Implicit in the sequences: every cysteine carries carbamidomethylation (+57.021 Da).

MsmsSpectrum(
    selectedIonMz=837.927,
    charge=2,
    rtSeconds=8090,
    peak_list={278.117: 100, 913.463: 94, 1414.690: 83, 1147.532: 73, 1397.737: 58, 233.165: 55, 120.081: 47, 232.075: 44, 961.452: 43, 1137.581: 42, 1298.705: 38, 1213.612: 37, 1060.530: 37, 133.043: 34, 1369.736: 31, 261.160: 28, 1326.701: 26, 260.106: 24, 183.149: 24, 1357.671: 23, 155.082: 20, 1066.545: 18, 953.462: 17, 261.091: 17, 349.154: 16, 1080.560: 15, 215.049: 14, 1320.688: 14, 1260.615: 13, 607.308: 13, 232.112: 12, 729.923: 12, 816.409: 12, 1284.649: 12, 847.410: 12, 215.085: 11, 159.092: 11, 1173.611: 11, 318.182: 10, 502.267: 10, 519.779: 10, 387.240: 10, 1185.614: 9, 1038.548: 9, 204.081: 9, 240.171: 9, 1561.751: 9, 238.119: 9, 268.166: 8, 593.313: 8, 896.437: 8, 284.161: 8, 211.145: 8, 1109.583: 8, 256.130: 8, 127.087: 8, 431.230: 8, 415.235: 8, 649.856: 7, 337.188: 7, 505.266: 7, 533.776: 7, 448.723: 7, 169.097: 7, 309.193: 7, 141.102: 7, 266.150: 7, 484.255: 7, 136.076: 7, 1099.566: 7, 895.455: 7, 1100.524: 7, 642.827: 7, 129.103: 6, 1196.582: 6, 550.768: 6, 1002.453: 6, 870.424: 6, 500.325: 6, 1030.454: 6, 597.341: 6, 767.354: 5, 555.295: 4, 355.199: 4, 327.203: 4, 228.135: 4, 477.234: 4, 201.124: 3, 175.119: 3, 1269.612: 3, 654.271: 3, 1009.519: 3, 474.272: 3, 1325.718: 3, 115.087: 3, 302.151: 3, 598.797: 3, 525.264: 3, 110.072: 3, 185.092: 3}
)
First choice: IFGPIWNRDNIACV 99%
Modified residues: only the fixed ones; Elemental formula: C76H115N21O20S; Monoisotopic mass: 1673.8348 Da; Share of listed intensity explained: 60%; Cleavages seen: 11 of 13; Protein: Glucose-6-phosphate 1-dehydrogenase (G6PD, P11413); Protein positions: 220-233; Neutral mass: 1673.839 Da; Order not shown by the fragments: R8-D9, C13-V14
Assignments: 278.117 y2 | 349.154 y3 | 847.410 y7 | 961.452 y8 | 1147.532 y9 | 1260.615 y10 | 1357.671 y11 | 1414.690 y12 | 1561.751 y13 | 261.160 b2 | 318.182 b3 | 415.235 b4 | 1099.566 b9 | 1213.612 b10 | 607.308 b10^2+ | 1326.701 b11 | 1397.737 b12 | 260.106 y2-H2O | 1196.582 b10-NH3 | 598.797 b10-NH3^2+ | 233.165 a2 | 387.240 a4 | 1185.614 a10 | 1298.705 a11 | 1369.736 a12 | 127.087 internal GP-CO | 155.082 internal GP | 183.149 internal PI-CO | 204.081 internal AC-CO | 211.145 internal PI | 228.135 internal NI | 232.075 internal AC | 268.166 internal GPI | 302.151 internal FGP | 120.081 immonium F | 133.043 immonium C(cam) | 159.092 immonium W

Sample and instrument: The sample material stems from Homo sapiens. Sample conditions: material: stimulated saliva; extract: LysC and trypsin digest; method: nano-LC C18 reversed phase, Q Exactive HF, top12 DDA HCD. Tandem mass spectra were obtained by HCD.